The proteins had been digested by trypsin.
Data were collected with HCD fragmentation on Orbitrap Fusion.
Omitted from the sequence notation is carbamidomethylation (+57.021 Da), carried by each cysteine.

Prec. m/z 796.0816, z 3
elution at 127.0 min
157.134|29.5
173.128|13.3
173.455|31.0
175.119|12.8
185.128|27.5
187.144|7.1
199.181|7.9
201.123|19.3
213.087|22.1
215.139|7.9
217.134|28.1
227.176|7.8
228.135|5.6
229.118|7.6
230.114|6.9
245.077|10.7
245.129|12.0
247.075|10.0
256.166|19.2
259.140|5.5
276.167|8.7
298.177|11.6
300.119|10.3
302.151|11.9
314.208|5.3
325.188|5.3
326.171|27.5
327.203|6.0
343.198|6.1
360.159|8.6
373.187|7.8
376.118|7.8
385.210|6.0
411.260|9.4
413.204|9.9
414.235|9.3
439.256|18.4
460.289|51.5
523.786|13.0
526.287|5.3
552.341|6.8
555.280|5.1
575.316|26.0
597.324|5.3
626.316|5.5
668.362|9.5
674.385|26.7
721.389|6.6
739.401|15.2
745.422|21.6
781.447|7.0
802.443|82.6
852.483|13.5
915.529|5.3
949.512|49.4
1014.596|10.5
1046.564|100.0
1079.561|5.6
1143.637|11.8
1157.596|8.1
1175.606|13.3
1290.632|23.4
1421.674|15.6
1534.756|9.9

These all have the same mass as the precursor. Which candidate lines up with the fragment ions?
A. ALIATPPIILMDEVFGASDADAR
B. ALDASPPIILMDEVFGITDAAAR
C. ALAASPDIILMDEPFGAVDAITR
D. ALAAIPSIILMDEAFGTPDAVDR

Answer: C
Matched b and y ion counts: 2 for A, 3 for B, 21 for C and 4 for D.

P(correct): 99%
Peaks accounted for:
  157.134 a(2)
  175.119 y(1)
  185.128 b(2)
  187.144 internal IT-CO
  199.181 internal II-CO
  201.123 internal DI-CO
  213.087 internal PD
  215.139 internal IT
  217.134 internal PF-CO
  227.176 internal II
  228.135 internal GAV
  229.118 internal DI
  230.114 internal AAS
  245.077 internal DE
  245.129 internal PF
  247.075 internal MD
  256.166 b(3)
  259.140 y(2)-NH3
  276.167 y(2)
  300.119 internal SPD
  302.151 internal PFG
  326.171 internal PDI
  327.203 b(4)
  343.198 internal LAAS
  360.159 internal LMD
  373.187 internal PFGA
  376.118 internal MDE
  413.204 internal SPDI
  414.235 b(5)
  439.256 internal PDII
  460.289 y(4)
  523.786 y(10)++
  552.341 internal PDIIL
  575.316 y(5)
  626.316 b(7)
  674.385 y(6)
  721.389 b(8)-H2O
  739.401 b(8)
  745.422 y(7)
  802.443 y(8)
  852.483 b(9)
  949.512 y(9)
  1046.564 y(10)
  1157.596 y(11)-H2O
  1175.606 y(11)
  1290.632 y(12)
  1421.674 y(13)
  1534.756 y(14)